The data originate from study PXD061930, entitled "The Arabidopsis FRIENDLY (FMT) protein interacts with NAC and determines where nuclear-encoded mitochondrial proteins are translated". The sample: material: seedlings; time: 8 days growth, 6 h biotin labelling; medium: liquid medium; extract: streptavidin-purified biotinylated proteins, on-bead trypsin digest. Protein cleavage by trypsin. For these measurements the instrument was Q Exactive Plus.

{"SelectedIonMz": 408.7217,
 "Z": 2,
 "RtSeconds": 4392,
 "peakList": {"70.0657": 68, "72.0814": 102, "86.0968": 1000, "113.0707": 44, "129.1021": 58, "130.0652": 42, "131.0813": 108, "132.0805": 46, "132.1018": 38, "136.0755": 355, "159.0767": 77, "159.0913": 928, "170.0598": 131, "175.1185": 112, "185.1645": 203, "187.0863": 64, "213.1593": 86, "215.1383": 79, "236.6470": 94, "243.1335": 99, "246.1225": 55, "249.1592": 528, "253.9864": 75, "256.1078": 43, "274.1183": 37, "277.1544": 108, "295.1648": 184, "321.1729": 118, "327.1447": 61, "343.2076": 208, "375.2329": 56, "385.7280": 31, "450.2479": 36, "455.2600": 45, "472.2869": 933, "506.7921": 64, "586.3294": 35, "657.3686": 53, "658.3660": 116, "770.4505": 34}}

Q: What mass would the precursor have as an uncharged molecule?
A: A neutral mass of 815.429 Da follows from (m/z − 1.00728) × 2.

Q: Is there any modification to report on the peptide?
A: No modification to report.

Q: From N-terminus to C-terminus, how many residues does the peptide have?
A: Residue count: 7.

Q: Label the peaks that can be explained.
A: y1 +R 175.1185 | y3 +SI 375.2329 | y4 +P 472.2869 | y4^2 236.6470 | y5 +W 658.3660 | b2 +AS 159.0767 | y4-17 455.2600 | y5-17^2 321.1729 | b3-18 327.1447 | a2 131.0813 | int. SW-28 246.1225 | int. SW-18 256.1078 | int. SW 274.1183 | immonium P 70.0657 | immonium L/I 86.0968 | immonium W 159.0913

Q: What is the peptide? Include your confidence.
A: ASWPSIR, fairly confident
Probable co-eluting peptide: IVLELAKDPAR, charge 3, m/z 408.92; its peaks: b2 213.1593 | y3 343.2076 | y5 586.3294 | y6 657.3686 | y7 770.4505